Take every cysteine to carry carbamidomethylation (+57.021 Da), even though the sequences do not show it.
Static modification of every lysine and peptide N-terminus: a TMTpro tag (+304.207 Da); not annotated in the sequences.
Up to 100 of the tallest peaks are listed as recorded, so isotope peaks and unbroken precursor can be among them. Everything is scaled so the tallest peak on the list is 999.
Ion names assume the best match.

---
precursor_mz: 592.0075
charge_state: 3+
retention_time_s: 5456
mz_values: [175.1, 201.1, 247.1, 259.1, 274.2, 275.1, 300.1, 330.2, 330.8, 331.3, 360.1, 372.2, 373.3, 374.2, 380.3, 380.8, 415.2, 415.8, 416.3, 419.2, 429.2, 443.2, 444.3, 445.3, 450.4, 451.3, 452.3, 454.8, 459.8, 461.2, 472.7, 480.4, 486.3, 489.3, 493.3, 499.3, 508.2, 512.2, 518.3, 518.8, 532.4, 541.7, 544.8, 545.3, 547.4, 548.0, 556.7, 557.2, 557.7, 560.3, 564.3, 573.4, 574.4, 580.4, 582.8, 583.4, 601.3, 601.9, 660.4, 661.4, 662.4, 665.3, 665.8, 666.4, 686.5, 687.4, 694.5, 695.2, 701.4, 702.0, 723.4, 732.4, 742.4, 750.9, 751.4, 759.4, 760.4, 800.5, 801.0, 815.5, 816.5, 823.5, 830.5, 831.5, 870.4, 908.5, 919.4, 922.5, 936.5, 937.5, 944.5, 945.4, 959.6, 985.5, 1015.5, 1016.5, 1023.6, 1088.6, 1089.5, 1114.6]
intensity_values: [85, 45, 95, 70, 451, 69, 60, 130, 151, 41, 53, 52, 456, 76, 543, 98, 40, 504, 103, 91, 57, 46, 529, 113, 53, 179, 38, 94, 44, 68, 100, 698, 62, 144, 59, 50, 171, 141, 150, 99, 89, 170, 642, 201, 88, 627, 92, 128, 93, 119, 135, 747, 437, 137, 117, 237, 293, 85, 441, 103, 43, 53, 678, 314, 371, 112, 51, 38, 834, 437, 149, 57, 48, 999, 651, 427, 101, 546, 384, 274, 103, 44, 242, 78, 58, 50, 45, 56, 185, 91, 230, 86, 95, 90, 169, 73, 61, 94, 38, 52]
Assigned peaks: y1+ 175.1 | y2+ 274.2 | y3+ 373.3 | y4+ 444.3 | y5+ 573.4 | y6+ 686.5 | y7+ 815.5 | y8+ 944.5 | y8++ 472.7 | y9+ 1015.5 | y9++ 508.2 | y10+ 1114.6 | y10++ 557.7 | b1+ 419.2 | b2+ 532.4 | b3+ 660.4 | b4+ 759.4 | b5+ 830.5 | b6+ 959.6 | b6++ 480.4 | b7+ 1088.6 | b7++ 544.8 | b8++ 601.3 | b9++ 665.8 | b10++ 701.4 | b11++ 750.9 | b12++ 800.5 | y9-H2O++ 499.3 | y3+ isotope 374.2 | y4+ isotope 445.3 | b3+ isotope 661.4 | y6+ isotope 687.4 | b4+ isotope 760.4 | y7+ isotope 816.5 | b5+ isotope 831.5 | y8+ isotope 945.4 | y9+ isotope 1016.5 | b7+ isotope 1089.5
Possible peptides:
1) NLQVAEELEAVVR, almost certain
Formula: C71[13C]7H133N19[15N]2O25; Error: +2.8 ppm; Intensity explained: 55%; Backbone bonds with an ion: 12 of 12; Source protein: Pseudouridine-5'-phosphate glycosidase (psuG, A0A291Q5A5); Location: 35-47; Measured neutral mass: 1773.001 Da; Order taken from the database: none

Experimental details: The sample analysed here came from Streptomyces formicae. Sample conditions: material: whole-cell biomass; medium: SFM agar; time: 5 days growth. The protease used was trypsin. How were the spectra acquired? On Orbitrap Eclipse, using CID. The fragment scans are low resolution (about ±0.5 m/z).